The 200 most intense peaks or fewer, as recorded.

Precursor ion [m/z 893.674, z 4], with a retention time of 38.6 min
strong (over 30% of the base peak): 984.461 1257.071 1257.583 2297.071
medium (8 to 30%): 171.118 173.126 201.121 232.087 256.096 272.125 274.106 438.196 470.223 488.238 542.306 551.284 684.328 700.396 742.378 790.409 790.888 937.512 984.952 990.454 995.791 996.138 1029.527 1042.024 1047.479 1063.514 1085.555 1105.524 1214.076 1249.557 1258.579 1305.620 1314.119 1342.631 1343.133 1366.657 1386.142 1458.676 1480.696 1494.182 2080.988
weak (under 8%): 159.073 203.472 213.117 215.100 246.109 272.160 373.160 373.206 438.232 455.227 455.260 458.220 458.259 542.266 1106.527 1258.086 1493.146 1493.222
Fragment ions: y12 1366.657; y13 1480.696; y17^2 984.461; y18 2080.988; y19^2 1105.524; y20 2297.071; y22^2 1257.071; y28^3 995.791; b3 274.106; b5 488.238; b3-18 256.096; b5-18 470.223; b14-18 1257.583; a3 246.109; int. ASI 272.160; int. ASIT 373.206; b14-18 isotope 1258.579
Sequence: DASITVAGSSGLSESEIEQMVNDAEKFAESDKAR
ID confidence: probable
PTMs: none
Elemental formula: C147H239N41O60S
Calculated monoisotopic mass: 3570.6632 Da
Intensity explained: 42%
Bond coverage: 10 of 33
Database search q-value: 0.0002
Neutral mass: 3570.667 Da

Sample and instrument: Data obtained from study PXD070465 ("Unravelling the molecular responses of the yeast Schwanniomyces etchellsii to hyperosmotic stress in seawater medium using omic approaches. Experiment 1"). Sample conditions: organism: Schwanniomyces etchellsii; strain: CECT 11406; material: yeast cells. Protease for the digest: trypsin. These spectra were measured on TripleTOF 6600+.